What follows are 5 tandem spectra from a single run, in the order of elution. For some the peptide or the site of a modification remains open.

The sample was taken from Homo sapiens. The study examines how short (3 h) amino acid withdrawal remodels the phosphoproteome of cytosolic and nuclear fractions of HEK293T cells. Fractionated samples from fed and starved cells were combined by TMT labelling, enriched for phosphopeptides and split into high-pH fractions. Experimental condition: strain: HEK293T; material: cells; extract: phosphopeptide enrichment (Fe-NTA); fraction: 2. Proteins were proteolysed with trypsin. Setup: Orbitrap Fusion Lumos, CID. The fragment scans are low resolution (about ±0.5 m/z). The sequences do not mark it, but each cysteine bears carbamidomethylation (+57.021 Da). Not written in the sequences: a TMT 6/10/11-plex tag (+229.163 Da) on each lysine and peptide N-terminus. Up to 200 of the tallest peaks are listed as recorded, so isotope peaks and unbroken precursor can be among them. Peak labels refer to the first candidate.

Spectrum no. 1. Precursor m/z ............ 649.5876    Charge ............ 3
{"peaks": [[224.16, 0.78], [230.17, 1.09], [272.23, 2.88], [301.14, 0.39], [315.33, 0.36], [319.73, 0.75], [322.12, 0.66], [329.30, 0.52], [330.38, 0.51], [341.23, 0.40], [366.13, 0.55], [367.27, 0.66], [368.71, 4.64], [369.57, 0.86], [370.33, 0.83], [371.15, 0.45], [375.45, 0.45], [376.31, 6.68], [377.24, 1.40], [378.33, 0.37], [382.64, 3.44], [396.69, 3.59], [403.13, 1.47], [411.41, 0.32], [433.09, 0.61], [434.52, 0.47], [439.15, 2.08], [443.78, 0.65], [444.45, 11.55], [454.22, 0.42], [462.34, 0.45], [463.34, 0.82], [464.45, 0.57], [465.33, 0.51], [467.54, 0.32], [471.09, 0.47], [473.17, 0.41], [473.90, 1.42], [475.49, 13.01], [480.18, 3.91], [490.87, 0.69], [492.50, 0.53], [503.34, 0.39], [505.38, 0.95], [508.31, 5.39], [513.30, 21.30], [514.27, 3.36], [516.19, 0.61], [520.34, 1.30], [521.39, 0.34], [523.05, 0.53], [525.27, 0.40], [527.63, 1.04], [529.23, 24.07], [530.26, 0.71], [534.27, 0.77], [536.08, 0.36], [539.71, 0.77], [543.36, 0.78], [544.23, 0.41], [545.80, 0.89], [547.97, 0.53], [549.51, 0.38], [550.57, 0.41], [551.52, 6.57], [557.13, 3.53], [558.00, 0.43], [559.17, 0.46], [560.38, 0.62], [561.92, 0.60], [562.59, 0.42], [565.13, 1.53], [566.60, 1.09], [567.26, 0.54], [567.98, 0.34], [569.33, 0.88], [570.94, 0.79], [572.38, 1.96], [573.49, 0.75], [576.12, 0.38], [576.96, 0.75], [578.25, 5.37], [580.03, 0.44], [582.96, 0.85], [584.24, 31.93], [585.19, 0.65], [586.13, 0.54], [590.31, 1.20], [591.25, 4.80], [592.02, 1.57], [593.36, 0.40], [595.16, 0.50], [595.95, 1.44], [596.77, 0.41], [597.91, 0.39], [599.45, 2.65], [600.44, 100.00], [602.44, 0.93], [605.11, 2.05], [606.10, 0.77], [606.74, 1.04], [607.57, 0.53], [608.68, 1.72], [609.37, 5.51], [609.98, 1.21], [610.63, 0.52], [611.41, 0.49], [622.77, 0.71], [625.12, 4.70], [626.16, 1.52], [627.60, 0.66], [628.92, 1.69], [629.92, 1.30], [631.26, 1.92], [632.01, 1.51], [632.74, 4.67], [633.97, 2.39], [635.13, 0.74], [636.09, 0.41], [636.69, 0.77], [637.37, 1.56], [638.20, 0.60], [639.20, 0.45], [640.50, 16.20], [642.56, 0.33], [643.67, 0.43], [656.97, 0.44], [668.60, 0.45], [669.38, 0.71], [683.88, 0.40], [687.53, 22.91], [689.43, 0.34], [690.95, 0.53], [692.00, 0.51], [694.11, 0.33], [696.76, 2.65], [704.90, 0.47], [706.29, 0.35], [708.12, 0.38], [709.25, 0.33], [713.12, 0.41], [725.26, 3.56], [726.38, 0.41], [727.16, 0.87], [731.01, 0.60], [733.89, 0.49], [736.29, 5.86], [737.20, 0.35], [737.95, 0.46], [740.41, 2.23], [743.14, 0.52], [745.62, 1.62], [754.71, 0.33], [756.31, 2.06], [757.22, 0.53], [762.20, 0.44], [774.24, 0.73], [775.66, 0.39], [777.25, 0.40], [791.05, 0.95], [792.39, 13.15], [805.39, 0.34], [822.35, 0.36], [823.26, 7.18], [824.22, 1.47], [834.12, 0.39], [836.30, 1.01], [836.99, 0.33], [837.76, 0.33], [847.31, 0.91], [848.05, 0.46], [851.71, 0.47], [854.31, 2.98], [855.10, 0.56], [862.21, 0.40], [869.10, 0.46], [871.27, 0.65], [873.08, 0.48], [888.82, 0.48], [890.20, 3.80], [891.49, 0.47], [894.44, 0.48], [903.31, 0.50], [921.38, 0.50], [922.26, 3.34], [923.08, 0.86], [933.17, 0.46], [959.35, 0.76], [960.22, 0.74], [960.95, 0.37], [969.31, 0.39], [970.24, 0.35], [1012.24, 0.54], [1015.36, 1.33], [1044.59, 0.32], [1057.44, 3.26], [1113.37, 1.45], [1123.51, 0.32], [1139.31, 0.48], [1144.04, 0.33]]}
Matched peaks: [(272.23, "y2"), (368.71, "y6²⁺"), (439.15, "y3"), (480.18, "y9-H3PO4²⁺"), (529.23, "y9²⁺"), (557.13, "b8-H3PO4²⁺"), (605.11, "y11-H3PO4²⁺"), (736.29, "y6"), (737.20, "y6 13C"), (792.39, "b5-H3PO4"), (890.20, "b5"), (1057.44, "y9")]
Ranking:
#1 S[Phospho]QDSYPGS[Phospho]PSLS[Phospho]PR (45%)
#2 SQDS[Phospho]YPGS[Phospho]PSLS[Phospho]PR (40%)
#3 S[Phospho]QDSYPGS[Phospho]PS[Phospho]LSPR (5%)
#4 SQDS[Phospho]YPGS[Phospho]PS[Phospho]LSPR (5%)

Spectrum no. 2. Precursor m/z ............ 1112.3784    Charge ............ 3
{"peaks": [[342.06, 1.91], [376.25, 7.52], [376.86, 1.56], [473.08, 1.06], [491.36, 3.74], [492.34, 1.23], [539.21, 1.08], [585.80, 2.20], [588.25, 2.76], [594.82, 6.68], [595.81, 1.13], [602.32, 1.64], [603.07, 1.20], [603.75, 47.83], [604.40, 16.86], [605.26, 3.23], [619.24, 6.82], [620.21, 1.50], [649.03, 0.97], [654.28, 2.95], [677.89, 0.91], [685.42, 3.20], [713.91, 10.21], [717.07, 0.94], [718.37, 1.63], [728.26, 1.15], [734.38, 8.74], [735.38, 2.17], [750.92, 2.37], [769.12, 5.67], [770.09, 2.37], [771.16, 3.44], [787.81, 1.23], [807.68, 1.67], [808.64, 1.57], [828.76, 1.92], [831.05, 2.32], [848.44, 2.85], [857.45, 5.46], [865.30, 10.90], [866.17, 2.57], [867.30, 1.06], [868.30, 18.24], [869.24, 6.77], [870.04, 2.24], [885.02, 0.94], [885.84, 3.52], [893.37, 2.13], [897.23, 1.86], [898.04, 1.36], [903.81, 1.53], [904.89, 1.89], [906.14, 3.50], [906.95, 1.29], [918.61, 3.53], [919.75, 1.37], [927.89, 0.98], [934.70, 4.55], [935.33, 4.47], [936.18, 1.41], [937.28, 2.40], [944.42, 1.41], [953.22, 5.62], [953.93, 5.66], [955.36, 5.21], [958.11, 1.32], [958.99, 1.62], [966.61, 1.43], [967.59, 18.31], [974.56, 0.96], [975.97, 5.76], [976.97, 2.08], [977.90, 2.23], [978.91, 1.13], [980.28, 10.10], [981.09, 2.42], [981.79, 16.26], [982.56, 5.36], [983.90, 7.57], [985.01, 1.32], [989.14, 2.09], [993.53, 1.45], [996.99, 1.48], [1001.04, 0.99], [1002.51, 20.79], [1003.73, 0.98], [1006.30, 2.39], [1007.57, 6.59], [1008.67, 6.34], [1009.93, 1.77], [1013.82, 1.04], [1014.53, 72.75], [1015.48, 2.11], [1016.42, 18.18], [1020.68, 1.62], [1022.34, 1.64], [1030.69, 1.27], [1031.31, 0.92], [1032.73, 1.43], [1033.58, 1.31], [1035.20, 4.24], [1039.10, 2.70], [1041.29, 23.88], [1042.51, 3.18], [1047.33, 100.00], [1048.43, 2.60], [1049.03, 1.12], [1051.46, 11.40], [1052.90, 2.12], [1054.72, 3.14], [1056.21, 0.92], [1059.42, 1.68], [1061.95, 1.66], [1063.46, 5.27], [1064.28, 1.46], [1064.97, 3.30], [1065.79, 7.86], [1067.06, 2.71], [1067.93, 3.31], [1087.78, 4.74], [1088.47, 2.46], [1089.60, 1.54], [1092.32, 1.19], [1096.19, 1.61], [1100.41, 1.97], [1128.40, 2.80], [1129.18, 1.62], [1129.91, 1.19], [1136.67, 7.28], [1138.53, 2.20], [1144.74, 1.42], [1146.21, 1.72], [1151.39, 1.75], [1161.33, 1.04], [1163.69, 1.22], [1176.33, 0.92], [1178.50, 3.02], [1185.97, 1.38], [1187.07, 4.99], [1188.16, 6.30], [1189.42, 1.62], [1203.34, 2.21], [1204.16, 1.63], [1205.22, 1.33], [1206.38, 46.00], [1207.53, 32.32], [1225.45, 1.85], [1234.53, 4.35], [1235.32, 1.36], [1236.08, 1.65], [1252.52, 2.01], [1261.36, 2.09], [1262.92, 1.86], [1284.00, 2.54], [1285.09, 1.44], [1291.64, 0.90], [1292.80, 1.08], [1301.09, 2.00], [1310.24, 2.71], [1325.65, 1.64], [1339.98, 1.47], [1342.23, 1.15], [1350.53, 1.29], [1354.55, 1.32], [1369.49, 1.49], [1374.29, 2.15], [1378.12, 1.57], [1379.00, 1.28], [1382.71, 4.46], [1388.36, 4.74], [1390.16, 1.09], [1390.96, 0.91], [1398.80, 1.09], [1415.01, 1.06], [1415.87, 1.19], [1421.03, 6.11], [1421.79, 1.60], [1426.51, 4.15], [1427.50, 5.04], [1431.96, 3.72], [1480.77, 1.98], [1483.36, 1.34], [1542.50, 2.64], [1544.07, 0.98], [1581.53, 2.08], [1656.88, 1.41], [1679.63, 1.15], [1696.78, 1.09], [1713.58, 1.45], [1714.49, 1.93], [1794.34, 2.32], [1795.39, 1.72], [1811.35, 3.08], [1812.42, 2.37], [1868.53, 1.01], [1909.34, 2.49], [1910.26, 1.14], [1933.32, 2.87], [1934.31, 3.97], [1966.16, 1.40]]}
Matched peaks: [(376.25, "y1"), (603.75, "y8²⁺"), (619.24, "y3"), (620.21, "y3 13C"), (654.28, "b4"), (713.91, "y10²⁺"), (734.38, "y4"), (735.38, "y4 13C"), (769.12, "b5"), (770.09, "b5 13C"), (865.30, "y5"), (866.17, "y5 13C"), (868.30, "b6"), (869.24, "b6 13C"), (893.37, "y13²⁺"), (906.14, "b13-H3PO4²⁺"), (934.70, "b14-H3PO4²⁺"), (937.28, "b7-H3PO4"), (955.36, "b13²⁺"), (967.59, "y14-H2O²⁺"), (980.28, "y6"), (981.09, "y6 13C"), (983.90, "b14²⁺"), (1016.42, "b15-H3PO4²⁺"), (1035.20, "b7"), (1064.97, "b16-H3PO4²⁺"), (1187.07, "b18-H3PO4²⁺"), (1206.38, "y8"), (1207.53, "y8 13C"), (1252.52, "b19-H3PO4²⁺"), (1284.00, "y18²⁺"), (1426.51, "y10"), (1794.34, "b12"), (1795.39, "b12 13C"), (1811.35, "b13-H3PO4"), (1812.42, "b13-H3PO4 13C"), (1909.34, "b13"), (1910.26, "b13 13C")]
Ranking:
#1 GHDDDVS[Phospho]S[Phospho]T[Phospho]S[Phospho]EDDGYPEDMDQDK (98%)
Precursor mass error: -4.0 ppm | Order taken from the database: G1-D4, S8-S10, E11-D12, P16-E17, Q21-D22

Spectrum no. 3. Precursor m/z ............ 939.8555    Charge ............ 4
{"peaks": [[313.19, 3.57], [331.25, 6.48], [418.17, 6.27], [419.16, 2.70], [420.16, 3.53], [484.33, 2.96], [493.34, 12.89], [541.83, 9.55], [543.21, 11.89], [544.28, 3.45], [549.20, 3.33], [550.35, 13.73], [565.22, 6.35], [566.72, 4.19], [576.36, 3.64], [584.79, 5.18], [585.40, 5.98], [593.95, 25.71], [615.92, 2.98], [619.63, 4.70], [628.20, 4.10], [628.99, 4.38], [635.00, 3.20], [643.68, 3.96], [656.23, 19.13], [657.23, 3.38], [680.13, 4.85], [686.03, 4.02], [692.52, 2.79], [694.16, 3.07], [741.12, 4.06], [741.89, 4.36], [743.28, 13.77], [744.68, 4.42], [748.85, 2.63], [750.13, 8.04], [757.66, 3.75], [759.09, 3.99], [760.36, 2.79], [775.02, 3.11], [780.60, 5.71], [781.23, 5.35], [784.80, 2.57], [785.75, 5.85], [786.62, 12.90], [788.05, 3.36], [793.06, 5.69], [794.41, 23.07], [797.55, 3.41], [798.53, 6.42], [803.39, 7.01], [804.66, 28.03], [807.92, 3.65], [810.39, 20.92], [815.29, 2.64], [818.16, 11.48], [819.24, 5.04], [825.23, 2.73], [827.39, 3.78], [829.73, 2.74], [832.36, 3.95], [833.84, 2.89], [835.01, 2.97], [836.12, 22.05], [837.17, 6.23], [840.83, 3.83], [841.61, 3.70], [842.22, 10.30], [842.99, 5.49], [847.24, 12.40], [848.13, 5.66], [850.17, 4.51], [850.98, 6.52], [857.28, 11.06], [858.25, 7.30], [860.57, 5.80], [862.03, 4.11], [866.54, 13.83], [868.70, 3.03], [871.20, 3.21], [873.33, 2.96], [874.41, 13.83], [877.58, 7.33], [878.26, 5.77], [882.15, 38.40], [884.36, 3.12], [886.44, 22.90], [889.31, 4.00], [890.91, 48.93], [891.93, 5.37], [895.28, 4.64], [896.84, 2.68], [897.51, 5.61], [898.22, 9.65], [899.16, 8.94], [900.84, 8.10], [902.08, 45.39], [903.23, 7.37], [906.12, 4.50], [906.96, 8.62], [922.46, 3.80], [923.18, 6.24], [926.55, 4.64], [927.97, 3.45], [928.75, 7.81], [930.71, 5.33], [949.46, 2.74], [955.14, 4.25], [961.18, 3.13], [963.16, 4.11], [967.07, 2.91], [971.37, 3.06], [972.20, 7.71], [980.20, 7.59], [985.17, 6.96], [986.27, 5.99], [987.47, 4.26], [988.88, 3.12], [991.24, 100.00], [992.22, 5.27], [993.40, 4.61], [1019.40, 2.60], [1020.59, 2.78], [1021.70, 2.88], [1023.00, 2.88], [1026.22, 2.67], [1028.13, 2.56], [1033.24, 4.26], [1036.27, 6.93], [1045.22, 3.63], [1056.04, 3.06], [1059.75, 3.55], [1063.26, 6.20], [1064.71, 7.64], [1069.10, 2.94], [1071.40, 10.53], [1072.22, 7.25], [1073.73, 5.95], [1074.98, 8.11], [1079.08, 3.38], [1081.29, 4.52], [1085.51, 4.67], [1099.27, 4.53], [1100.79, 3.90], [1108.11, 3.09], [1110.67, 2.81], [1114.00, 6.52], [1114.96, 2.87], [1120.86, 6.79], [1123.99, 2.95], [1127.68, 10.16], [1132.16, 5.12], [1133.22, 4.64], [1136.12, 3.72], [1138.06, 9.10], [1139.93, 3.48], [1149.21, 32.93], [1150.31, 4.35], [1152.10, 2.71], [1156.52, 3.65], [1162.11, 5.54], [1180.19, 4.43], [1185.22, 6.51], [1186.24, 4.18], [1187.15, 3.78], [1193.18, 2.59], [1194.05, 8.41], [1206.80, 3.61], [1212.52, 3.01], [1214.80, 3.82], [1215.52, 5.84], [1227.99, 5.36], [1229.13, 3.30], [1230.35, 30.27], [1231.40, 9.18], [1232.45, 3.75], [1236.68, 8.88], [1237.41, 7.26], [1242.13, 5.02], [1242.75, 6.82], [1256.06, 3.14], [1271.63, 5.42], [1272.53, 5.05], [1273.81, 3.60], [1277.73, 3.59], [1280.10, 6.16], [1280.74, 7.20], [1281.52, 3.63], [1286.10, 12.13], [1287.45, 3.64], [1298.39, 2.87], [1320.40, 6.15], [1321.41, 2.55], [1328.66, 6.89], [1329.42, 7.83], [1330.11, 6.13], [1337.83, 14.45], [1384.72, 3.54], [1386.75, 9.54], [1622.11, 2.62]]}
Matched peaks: [(418.17, "y3"), (493.34, "b7²⁺"), (543.21, "b3"), (544.28, "b3 13C"), (550.35, "b8²⁺"), (565.22, "y4"), (593.95, "b9²⁺"), (656.23, "b4"), (657.23, "b4 13C"), (680.13, "y5"), (743.28, "b5"), (794.41, "b13²⁺"), (842.22, "b14-H2O²⁺"), (847.24, "y6"), (848.13, "y6 13C"), (857.28, "b6"), (858.25, "b6 13C"), (906.96, "b15-H2O²⁺"), (1063.26, "y8"), (1138.06, "b18²⁺"), (1230.35, "y9"), (1231.40, "y9 13C"), (1286.10, "y20²⁺"), (1386.75, "y22²⁺")]
Ranking:
#1 TPDLSNQNSSDQANEEWET[Phospho]AS[Phospho]ESS[Phospho]DFNER (60%)
#2 TPDLSNQNSSDQANEEWET[Phospho]AS[Phospho]ES[Phospho]SDFNER (10%)
#3 TPDLSNQNSS[Phospho]DQANEEWETAS[Phospho]ESS[Phospho]DFNER (5%)
#4 TPDLSNQNSSDQANEEWET[Phospho]ASES[Phospho]S[Phospho]DFNER (5%)

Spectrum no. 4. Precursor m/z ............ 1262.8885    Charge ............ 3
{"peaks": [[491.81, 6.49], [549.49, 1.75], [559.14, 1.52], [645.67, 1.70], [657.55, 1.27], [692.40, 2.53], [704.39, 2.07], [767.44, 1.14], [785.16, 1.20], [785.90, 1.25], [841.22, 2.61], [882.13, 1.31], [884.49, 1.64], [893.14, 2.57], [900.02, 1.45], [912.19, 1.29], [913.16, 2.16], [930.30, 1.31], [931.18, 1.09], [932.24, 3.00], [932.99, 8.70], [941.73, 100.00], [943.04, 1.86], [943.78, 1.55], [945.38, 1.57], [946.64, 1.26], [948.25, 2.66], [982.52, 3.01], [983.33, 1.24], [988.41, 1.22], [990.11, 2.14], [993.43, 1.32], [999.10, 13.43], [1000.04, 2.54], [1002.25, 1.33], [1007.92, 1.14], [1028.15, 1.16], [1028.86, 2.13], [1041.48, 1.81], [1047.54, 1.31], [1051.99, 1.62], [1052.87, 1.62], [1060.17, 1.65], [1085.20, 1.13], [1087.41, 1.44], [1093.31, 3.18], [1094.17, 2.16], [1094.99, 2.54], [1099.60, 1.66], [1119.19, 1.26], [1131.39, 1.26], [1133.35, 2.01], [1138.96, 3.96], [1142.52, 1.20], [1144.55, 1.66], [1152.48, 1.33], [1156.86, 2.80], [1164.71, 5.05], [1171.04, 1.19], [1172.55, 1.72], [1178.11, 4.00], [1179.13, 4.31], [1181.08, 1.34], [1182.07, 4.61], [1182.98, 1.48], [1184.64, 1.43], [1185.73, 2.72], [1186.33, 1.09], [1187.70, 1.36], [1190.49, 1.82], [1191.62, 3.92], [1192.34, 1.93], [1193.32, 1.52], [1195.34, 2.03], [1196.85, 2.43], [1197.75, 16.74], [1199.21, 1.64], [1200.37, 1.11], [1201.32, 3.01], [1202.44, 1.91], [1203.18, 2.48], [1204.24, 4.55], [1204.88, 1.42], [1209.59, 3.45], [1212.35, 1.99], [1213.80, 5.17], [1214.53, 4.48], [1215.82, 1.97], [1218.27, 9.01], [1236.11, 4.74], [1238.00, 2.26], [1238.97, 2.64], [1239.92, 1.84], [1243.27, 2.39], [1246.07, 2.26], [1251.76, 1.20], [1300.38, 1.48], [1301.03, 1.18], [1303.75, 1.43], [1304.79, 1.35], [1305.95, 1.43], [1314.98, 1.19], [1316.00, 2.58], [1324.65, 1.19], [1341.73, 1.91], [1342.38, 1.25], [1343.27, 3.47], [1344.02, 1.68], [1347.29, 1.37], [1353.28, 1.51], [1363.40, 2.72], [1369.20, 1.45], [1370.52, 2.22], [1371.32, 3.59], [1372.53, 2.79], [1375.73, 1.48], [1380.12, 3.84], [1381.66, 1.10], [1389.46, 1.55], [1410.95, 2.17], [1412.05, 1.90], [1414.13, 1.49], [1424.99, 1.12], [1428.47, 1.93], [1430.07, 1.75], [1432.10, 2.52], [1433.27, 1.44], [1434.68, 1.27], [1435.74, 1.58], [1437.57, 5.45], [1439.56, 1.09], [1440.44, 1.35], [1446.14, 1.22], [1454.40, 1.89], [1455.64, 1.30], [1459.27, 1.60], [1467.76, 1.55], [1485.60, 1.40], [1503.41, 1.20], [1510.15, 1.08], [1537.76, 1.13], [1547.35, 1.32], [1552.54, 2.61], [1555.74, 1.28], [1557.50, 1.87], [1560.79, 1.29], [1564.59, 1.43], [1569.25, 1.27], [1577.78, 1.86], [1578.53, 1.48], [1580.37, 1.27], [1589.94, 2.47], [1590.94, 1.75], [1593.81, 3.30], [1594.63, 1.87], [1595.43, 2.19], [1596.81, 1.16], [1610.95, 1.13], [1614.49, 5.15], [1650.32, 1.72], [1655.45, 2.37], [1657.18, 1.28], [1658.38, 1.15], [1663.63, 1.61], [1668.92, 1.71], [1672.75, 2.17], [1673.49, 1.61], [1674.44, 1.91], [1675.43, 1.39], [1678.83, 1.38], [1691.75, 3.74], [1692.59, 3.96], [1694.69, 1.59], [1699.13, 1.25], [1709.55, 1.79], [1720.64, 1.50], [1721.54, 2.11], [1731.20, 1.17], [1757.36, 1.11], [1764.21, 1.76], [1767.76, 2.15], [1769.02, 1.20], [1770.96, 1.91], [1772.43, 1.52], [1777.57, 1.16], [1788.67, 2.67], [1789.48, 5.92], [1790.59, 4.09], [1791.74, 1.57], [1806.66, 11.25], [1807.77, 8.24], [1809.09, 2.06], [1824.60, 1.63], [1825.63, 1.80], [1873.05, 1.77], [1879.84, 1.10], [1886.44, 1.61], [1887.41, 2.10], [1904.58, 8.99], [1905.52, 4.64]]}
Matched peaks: [(704.39, "b5"), (941.73, "y17²⁺"), (948.25, "b7"), (982.52, "y8"), (983.33, "y8 13C"), (999.10, "y18²⁺"), (1156.86, "y21²⁺"), (1191.62, "y22-H3PO4²⁺"), (1370.52, "y25-H3PO4²⁺"), (1789.48, "b14"), (1790.59, "b14 13C"), (1806.66, "b15-H3PO4 or b31²⁺"), (1904.58, "b15"), (1905.52, "b15 13C")]
Ranking:
#1 DSSGQEDETQS[Phospho]SNDDPSQSVASQDAQEIIRPR as its M+1 isotope (35%)
#2 DSSGQEDETQSS[Phospho]NDDPSQSVASQDAQEIIRPR as its M+1 isotope (20%)
#3 DS[Phospho]SGQEDETQSSN[Deamidated]DDPSQSVASQDAQEIIRPR (20%)
#4 DS[Phospho]SGQEDETQ[Deamidated]SSNDDPSQSVASQDAQEIIRPR (10%)

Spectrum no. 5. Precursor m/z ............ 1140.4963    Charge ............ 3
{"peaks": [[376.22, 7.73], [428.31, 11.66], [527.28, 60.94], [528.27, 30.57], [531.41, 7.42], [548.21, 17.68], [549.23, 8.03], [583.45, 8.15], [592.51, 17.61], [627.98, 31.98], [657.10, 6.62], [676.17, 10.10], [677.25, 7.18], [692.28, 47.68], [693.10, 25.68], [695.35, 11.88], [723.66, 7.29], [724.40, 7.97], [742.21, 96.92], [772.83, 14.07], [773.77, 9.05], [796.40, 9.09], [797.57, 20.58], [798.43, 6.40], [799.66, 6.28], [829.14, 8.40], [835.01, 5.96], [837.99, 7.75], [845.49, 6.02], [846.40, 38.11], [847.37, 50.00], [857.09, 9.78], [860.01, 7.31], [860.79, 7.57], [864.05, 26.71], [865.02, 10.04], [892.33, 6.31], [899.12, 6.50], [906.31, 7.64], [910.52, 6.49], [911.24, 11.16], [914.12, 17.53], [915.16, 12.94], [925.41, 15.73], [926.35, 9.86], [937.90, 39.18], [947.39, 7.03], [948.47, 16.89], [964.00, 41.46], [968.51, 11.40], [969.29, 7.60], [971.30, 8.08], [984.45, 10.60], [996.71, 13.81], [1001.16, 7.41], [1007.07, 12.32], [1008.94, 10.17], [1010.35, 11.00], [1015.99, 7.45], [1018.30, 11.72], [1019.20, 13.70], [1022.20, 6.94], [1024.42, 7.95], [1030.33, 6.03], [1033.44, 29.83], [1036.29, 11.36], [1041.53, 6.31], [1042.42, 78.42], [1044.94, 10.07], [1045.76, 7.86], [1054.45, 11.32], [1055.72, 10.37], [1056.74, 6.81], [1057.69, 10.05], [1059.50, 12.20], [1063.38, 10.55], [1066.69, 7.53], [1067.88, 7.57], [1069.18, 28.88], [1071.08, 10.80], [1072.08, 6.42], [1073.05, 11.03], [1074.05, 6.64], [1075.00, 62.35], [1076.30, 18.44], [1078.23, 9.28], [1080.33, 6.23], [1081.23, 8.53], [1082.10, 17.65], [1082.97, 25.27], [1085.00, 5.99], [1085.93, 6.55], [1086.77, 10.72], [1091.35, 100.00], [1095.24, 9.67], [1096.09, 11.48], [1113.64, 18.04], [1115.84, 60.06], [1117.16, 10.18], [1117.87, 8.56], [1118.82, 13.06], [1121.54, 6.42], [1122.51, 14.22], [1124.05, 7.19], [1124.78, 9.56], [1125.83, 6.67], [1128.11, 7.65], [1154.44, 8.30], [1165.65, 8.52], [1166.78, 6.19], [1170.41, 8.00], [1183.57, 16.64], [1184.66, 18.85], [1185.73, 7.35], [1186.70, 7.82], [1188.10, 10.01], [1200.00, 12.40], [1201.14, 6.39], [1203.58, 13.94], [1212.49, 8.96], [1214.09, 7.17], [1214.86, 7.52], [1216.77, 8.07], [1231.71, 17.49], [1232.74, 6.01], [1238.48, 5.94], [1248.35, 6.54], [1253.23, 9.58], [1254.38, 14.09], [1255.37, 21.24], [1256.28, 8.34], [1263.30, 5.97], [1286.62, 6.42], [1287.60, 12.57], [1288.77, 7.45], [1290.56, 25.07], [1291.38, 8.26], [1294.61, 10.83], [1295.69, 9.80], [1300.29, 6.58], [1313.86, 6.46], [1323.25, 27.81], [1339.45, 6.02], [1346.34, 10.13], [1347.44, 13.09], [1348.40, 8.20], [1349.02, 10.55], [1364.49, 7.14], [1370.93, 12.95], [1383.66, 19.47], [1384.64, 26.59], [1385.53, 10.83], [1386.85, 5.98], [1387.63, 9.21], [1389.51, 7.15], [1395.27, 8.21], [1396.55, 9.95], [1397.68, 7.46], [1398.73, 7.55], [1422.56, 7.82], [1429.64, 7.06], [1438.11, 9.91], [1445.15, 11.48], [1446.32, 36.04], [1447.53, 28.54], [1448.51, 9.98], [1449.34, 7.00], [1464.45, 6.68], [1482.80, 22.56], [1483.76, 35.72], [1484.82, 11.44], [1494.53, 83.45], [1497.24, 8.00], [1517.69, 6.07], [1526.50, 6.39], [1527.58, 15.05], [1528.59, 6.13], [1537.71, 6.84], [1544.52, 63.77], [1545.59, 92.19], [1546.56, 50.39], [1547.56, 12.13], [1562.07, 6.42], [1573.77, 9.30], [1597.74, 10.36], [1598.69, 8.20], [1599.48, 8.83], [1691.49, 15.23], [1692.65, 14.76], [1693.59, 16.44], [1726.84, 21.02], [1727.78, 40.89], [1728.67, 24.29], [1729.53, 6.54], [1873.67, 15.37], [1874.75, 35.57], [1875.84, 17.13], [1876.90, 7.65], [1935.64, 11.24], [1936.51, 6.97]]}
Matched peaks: [(428.31, "b2"), (527.28, "b3"), (548.21, "y4"), (549.23, "y4 13C"), (627.98, "b10²⁺"), (676.17, "y5"), (695.35, "b5"), (796.40, "b6"), (846.40, "y14²⁺"), (864.05, "b14²⁺"), (914.12, "y7"), (915.16, "y7 13C"), (925.41, "b7"), (926.35, "b7 13C"), (937.90, "b15²⁺"), (947.39, "y8-H3PO4"), (968.51, "y16²⁺"), (1054.45, "b8"), (1117.87, "y19²⁺"), (1122.51, "b19²⁺"), (1165.65, "b9-H2O"), (1166.78, "b9-H2O 13C"), (1183.57, "b9"), (1248.35, "y11-H3PO4"), (1346.34, "y11"), (1383.66, "b11"), (1386.85, "b24-H3PO4²⁺"), (1446.32, "y25²⁺"), (1482.80, "b12"), (1526.50, "y13-H2O"), (1544.52, "y13"), (1545.59, "y27²⁺"), (1597.74, "b13"), (1598.69, "b13 13C"), (1691.49, "y14"), (1692.65, "y14 13C"), (1726.84, "b14"), (1935.64, "y16"), (1936.51, "y16 13C")]
Ranking:
#1 VVVPATEEEAEVDEFPTDGEMS[Phospho]AQEEDR as its M+2 isotope (98%)
Order taken from the database: P4-A5, P16-T17, D18-G19, E20-M21, S22-A23, E25-R28